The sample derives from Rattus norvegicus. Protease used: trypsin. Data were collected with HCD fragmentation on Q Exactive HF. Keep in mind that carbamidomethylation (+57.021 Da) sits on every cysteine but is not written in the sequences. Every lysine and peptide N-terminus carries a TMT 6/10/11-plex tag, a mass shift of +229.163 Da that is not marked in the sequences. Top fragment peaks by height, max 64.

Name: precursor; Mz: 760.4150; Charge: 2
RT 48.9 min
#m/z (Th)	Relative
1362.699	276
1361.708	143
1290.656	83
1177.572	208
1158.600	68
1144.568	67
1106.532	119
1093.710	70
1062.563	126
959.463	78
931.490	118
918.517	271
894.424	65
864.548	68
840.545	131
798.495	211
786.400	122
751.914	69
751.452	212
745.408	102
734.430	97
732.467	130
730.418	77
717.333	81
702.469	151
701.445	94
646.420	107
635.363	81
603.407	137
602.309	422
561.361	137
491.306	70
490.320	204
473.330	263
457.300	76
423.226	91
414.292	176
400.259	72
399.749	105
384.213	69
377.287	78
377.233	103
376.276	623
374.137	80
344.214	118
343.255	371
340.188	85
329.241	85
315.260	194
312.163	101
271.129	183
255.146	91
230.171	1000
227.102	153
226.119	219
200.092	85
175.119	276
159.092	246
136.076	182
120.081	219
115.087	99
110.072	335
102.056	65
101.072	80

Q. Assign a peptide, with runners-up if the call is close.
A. LAFIEDLCGPR, probability 99%

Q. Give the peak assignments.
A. 175.119 y1, 602.309 y5, 717.333 y6, 959.463 y8, 1106.532 y9, 1177.572 y10, 343.255 b1, 414.292 b2, 561.361 b3, 918.517 b6, 255.146 y2-NH3, 315.260 a1, 102.056 Imm-E, 120.081 Imm-F, 230.171 whole tag

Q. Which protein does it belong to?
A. Extracellular matrix protein 1 (Ecm1, Q62894), residues 488 to 498.

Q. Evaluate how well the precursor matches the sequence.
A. The expected m/z is 760.4106, making the error +5.7 ppm.

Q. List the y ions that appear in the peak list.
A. y1, y5, y6, y8, y9 and y10.